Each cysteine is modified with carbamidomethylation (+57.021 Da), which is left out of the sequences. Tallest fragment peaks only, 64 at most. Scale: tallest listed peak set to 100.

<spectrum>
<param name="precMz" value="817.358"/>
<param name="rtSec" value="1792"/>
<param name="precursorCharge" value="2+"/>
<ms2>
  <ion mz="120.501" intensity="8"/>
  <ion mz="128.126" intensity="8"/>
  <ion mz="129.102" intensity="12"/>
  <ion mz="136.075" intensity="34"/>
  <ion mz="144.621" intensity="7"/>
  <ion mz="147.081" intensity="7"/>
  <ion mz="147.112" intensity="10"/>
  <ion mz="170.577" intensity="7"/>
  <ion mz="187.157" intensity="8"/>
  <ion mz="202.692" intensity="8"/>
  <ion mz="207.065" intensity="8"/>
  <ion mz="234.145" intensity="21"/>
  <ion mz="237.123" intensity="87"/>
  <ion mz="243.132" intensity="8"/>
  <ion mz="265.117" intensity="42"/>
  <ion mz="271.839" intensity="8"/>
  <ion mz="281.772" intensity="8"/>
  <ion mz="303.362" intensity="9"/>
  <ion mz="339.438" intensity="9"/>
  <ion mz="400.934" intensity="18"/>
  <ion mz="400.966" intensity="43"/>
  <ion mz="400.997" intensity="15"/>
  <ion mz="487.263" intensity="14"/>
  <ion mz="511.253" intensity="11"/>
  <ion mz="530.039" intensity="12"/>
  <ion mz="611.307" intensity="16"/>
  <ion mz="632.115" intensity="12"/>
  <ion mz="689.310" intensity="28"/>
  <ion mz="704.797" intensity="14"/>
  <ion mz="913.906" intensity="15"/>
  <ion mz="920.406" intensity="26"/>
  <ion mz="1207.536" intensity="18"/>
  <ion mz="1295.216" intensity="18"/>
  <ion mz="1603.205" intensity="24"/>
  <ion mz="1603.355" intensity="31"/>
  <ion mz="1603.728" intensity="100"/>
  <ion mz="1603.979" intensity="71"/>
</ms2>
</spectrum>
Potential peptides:
1. TYYSQAGDHYVDSK [90%]
Modifications: none
Bond coverage: 5 of 13
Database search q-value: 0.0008
Peak labels: 147.112 [y1] | 234.145 [y2] | 611.307 [y5] | 920.406 [y8] | 265.117 [b2] | 129.102 [y1-H2O] | 237.123 [a2] | 136.075 [immonium Y]

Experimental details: The biological source of the sample is Schistosoma mansoni. Experimental condition: material: esophageal fragment of adult worm; time: adult, 45 days after mouse infection. The digest was prepared with trypsin. MS instrument: Q Exactive HF.